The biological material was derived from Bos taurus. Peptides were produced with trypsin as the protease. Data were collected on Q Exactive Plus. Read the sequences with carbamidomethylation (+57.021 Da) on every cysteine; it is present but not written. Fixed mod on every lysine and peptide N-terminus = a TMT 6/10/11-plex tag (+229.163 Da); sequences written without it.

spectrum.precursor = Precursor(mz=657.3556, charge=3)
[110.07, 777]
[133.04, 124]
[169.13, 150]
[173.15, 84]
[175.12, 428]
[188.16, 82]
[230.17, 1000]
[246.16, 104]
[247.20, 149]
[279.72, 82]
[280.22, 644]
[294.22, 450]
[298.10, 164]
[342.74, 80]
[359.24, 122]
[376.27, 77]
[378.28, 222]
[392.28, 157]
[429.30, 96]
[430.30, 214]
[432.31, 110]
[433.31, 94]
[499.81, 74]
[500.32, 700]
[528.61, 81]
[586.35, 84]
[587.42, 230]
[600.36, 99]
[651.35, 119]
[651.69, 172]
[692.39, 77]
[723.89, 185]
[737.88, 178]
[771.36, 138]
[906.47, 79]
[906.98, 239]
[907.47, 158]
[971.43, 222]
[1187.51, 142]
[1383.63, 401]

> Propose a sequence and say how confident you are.
KPVTDAEN(deam)CHLAR
Est. probability: 0.98
Not ruled out: none

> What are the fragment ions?
110.07 → imm(H)
133.04 → imm(C(cam))
175.12 → y1
230.17 → whole tag
246.16 → y2
294.22 → b1++
298.10 → int(CH)
342.74 → b2++
359.24 → y3
392.28 → b3++
500.32 → b5++
587.42 → b1
600.36 → b7++
651.35 → precursor-H2O+++
651.69 → precursor-NH3+++
737.88 → b9++
771.36 → y6
971.43 → y8
1187.51 → y10
1383.63 → y12